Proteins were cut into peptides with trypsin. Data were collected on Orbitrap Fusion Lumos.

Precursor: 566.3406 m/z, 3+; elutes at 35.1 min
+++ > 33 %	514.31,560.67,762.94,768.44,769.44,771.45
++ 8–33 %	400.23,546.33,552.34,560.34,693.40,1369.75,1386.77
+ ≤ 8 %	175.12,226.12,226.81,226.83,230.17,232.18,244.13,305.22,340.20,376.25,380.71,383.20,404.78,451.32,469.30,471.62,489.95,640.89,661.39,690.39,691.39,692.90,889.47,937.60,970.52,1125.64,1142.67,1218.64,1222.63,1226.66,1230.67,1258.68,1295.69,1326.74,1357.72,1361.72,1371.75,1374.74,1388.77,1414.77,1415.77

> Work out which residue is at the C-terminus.
Arginine, written R.

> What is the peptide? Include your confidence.
[TMTpro]-AK[TMTpro]EFGRPQR (confident)

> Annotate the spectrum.
560.67 → prec-NH3(3+)
400.23 → y3
560.34 → prec-H2O(3+)
175.12 → y1
380.71 → y6(2+)
640.89 → b6-NH3(2+)
661.39 → y8(2+)
376.25 → b1
469.30 → b3(2+)
305.22 → cleaved tag
937.60 → b3
889.47 → y7
404.78 → b2(2+)
383.20 → y3-NH3

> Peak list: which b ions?
b1, b2 and b3.

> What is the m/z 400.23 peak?
m/z 400.23 is labelled y3, which refers to the last 3 residues (PQR), charge 1+.

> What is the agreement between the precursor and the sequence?
Compared with the calculated m/z (566.3416), the error amounts to -1.8 ppm.